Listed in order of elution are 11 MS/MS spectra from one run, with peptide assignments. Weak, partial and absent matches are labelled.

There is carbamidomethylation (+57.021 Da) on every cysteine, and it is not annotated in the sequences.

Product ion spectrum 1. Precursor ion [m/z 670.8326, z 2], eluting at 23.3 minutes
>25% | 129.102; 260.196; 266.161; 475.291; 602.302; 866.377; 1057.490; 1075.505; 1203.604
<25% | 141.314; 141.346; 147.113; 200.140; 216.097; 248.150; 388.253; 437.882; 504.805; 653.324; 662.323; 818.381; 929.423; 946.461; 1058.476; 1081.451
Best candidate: HKEQNNDSQLK
Chance of being right: 0.99
Assigned peaks: y(1)-H2O+ 129.102, y(1)+ 147.113, int(SQ) 216.097, b(2)-H2O+ 248.150, y(2)+ 260.196, b(2)+ 266.161, y(3)+ 388.253, y(4)+ 475.291, y(10)++ 602.302, parent-NH3++ 662.323, b(7)+ 866.377, y(8)-NH3+ 929.423, y(8)+ 946.461, y(9)-H2O+ 1057.490, y(9)-NH3+ 1058.476, y(9)+ 1075.505, b(9)+ 1081.451, y(10)+ 1203.604

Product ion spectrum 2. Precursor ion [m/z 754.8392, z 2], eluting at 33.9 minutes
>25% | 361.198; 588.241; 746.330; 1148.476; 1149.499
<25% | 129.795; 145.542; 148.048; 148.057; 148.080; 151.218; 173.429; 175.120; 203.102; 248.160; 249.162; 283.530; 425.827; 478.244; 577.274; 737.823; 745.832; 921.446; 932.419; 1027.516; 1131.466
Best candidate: NRDSDKTDTDWR
Chance of being right: 0.90
Assigned peaks: y(1)+ 175.120, y(2)+ 361.198, y(4)+ 577.274, b(5)+ 588.241, parent-H2O++ 745.832, parent-NH3++ 746.330, y(7)+ 921.446, b(8)+ 932.419, b(10)-NH3+ 1131.466, b(10)+ 1148.476

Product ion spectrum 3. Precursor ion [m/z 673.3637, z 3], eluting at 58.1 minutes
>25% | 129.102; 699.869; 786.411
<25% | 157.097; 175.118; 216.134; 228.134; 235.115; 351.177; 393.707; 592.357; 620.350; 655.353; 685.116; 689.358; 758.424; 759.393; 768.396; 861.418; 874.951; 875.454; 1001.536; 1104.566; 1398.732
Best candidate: GVLNVHPAASASKPSADQIR
Chance of being right: 0.90
Assigned peaks: a(2)+ 129.102, b(2)+ 157.097, y(1)+ 175.118, int(SK) 216.134, int(LN) 228.134, int(NVH) 351.177, y(7)++ 393.707, a(6)+ 592.357, b(6)+ 620.350, y(6)+ 689.358, y(14)++ 699.869, y(15)-H2O++ 759.393, y(15)++ 768.396, y(7)+ 786.411, y(17)++ 874.951, y(17)++ 13C 875.454, y(9)+ 1001.536, b(12)+ 1104.566, y(14)+ 1398.732

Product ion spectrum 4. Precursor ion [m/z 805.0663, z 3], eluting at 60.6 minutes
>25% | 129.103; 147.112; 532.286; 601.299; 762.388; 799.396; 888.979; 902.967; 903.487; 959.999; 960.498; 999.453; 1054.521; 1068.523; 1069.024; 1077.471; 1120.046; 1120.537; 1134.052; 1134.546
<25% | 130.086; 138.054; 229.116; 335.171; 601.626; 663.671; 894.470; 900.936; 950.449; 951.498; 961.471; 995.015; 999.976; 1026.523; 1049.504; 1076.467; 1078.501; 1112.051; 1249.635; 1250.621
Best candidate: EGIVVDRPTRPGHGSFVNCGMK
Chance of being right: 0.90
Assigned peaks: y(1)-H2O+ 129.103, y(1)-NH3+ 130.086, y(1)+ 147.112, y(3)+ 335.171, parent-NH3+++ 799.396, b(17)-NH3++ 894.470, y(16)++ 900.936, b(17)++ 902.967, b(18)-NH3++ 951.498, b(18)++ 959.999, b(18)++ 13C 960.498, y(9)+ 999.453, b(20)++ 1068.523, b(20)++ 13C 1069.024, b(21)++ 1134.052, b(21)++ 13C 1134.546

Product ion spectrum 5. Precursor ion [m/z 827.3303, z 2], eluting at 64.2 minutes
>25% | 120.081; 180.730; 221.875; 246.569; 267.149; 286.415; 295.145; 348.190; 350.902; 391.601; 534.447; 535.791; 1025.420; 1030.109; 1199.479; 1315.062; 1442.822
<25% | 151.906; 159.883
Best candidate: FFCSSDSTDCVSNK
Chance of being right: 0.90
Assigned peaks: imm. F 120.081, a(2)+ 267.149, b(2)+ 295.145, y(3)+ 348.190, y(9)+ 1025.420, y(11)+ 1199.479

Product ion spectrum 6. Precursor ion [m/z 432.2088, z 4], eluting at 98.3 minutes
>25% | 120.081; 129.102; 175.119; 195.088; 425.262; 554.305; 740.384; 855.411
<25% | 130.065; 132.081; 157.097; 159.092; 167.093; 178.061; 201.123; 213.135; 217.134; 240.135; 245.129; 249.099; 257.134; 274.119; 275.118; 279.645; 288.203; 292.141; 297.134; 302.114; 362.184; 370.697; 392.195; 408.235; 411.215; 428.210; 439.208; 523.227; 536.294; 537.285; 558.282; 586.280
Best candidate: GHPFFEGVDWEHIR
Chance of being right: 0.99
Assigned peaks: imm. F 120.081, int(GV-CO) 129.102, int(GV) 157.097, imm. W 159.092, a(2)+ 167.093, y(1)+ 175.119, b(2)+ 195.088, y(3)++ 213.135, int(PF-CO) 217.134, int(PF) 245.129, int(DW-CO) 274.119, y(2)+ 288.203, b(3)+ 292.141, int(DW) 302.114, y(5)-NH3++ 362.184, y(5)++ 370.697, int(PFF) 392.195, y(3)-NH3+ 408.235, a(4)+ 411.215, y(3)+ 425.262, y(6)++ 428.210, b(4)+ 439.208, y(4)-H2O+ 536.294, y(4)+ 554.305, a(5)+ 558.282, b(5)+ 586.280, y(5)+ 740.384, y(6)+ 855.411

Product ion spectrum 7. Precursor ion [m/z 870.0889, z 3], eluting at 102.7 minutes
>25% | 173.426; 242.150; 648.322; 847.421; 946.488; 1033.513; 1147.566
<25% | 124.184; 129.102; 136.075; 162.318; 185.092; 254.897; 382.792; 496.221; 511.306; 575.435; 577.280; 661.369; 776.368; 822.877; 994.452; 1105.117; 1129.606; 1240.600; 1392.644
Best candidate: IQTSLTSASLGSADENSVAQADDSLK
Chance of being right: 0.90
Assigned peaks: y(1)-H2O+ 129.102, b(2)+ 242.150, y(5)+ 577.280, y(6)+ 648.322, y(7)+ 776.368, y(8)+ 847.421, y(9)+ 946.488, y(10)+ 1033.513, y(11)+ 1147.566

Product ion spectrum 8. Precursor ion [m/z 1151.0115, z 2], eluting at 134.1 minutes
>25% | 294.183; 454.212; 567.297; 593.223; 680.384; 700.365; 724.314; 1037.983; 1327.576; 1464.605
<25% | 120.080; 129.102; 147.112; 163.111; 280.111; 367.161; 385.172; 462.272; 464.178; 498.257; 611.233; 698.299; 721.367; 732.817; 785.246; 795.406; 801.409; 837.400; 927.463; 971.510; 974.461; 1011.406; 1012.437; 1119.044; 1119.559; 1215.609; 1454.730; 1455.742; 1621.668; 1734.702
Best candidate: (-17.03)-QDPGTELLHCENEDLICFK
Chance of being right: 0.99
Assigned peaks: imm. F 120.080, y(1)-H2O+ 129.102, y(1)+ 147.112, y(2)+ 294.183, int(PGTE) 385.172, y(3)+ 454.212, b(5)-H2O+ 464.178, int(PGTEL) 498.257, y(4)+ 567.297, b(6)-H2O+ 593.223, b(6)+ 611.233, y(5)+ 680.384, b(7)+ 724.314, y(11)++ 732.817, y(6)+ 795.406, b(8)+ 837.400, b(9)+ 974.461, y(17)++ 1037.983, y(10)+ 1327.576, y(11)+ 1464.605, b(14)+ 1621.668, b(15)+ 1734.702
Another precursor seems to contribute: GAMPPAPVPAGTPAPPGPATMMPDGTLGLTPPTTER, 3+, precursor 1151.24. Ions: y(6)+ 700.365, b(8)+ 721.367, y(7)+ 801.409, y(9)+ 971.510

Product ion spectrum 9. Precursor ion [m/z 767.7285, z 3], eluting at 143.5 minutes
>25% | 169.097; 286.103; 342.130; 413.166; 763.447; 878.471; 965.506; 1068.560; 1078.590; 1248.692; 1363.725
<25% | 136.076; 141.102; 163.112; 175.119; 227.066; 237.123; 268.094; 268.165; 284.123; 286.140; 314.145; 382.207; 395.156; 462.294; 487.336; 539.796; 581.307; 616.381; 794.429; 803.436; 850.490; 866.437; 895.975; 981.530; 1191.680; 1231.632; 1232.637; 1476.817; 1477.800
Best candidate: (+42.01)-SDPAVNAQLDGIISDFEALKR
Chance of being right: 0.99
Assigned peaks: int(PA-CO) 141.102, int(PA) 169.097, y(1)+ 175.119, b(2)-H2O+ 227.066, int(PAV) 268.165, int(DPA) 284.123, int(LDG) 286.140, int(NAQ) 314.145, b(3)+ 342.130, int(PAVN) 382.207, b(4)-H2O+ 395.156, b(4)+ 413.166, y(4)+ 487.336, y(9)++ 539.796, int(PAVNAQ) 581.307, y(5)+ 616.381, y(6)+ 763.447, y(14)-NH3++ 794.429, y(7)+ 878.471, y(8)+ 965.506, y(9)+ 1078.590, y(10)+ 1191.680, y(11)+ 1248.692, y(12)+ 1363.725, y(13)+ 1476.817
Another precursor seems to contribute: DSTYSMSSTLTLTK, 2+, precursor 767.87. Ions: y(4)+ 462.294, y(8)+ 850.490, y(9)+ 981.530, y(10)+ 1068.560, y(11)+ 1231.632

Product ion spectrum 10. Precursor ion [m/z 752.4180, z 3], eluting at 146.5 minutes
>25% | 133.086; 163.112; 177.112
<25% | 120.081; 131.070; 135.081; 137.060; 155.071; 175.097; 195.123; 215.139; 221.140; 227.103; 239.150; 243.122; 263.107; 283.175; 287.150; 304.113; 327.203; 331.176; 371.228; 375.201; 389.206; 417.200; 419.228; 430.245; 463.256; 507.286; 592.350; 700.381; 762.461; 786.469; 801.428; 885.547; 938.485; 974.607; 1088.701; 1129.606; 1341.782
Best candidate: EILDTALKEIDEVGDLLQLK
Chance of being right: 0.60
Assigned peaks: a(2)+ 215.139, y(3)-NH3+ 371.228, b(9)++ 507.286, y(7)+ 786.469, y(8)+ 885.547, y(10)+ 1129.606

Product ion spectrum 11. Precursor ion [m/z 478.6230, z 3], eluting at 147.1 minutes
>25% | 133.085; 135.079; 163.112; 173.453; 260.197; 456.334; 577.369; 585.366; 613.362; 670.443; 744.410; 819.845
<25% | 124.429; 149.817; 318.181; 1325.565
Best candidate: RTILEMLLGFLK
Chance of being right: 0.90
Assigned peaks: y(2)+ 260.197, int(LGF) 318.181, y(5)+ 577.369, b(5)+ 613.362, b(6)+ 744.410

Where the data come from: Source species: Homo sapiens. Sample conditions: strain: HEK293T; material: cells; genotype: 3x-FLAG-viperin overexpression; treatment: anti-FLAG pull-down; extract: anti-FLAG immunoprecipitation. The proteins had been digested by trypsin. Spectra were acquired by HCD fragmentation; the instrument was Orbitrap Fusion.